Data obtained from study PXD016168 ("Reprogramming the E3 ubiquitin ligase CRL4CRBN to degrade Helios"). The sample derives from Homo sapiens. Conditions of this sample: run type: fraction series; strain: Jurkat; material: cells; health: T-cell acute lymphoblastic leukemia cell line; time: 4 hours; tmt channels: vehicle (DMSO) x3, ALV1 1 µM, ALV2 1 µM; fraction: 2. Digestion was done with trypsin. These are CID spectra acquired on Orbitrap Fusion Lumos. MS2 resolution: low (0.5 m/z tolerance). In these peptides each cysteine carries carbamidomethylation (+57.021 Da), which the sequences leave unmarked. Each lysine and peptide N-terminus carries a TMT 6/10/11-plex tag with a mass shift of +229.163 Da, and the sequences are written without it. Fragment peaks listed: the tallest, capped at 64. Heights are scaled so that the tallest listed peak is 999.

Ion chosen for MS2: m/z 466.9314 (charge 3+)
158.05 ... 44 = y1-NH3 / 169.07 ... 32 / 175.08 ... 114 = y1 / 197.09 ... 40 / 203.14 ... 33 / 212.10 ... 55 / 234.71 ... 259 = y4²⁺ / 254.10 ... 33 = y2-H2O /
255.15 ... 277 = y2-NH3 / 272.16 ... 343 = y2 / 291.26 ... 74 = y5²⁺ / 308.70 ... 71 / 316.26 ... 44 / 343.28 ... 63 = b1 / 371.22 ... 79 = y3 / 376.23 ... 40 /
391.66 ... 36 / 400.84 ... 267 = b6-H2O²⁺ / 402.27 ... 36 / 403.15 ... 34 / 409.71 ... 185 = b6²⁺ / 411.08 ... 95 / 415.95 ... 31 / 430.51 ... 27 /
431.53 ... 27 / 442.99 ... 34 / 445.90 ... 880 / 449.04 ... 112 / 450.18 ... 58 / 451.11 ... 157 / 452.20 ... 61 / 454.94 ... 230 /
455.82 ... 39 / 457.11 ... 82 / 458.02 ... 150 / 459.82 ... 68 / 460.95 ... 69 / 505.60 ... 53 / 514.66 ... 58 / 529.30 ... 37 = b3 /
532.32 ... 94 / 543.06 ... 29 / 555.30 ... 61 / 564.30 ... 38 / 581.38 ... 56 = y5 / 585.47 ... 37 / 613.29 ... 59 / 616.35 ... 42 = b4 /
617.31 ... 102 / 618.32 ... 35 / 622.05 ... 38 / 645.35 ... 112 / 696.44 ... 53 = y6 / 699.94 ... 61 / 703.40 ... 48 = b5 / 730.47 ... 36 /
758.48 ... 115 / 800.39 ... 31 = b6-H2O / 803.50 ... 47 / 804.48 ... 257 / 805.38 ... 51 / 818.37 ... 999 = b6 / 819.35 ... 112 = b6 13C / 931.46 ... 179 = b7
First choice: LADSSDLPVPR (confidence 99%)
Mods: only the fixed ones
Mass error: +0.5 ppm
Protein match: Protein NPAT (NPAT, Q14207)
Observed mass: 1397.772 Da
Stretches of unproven order: A2-D3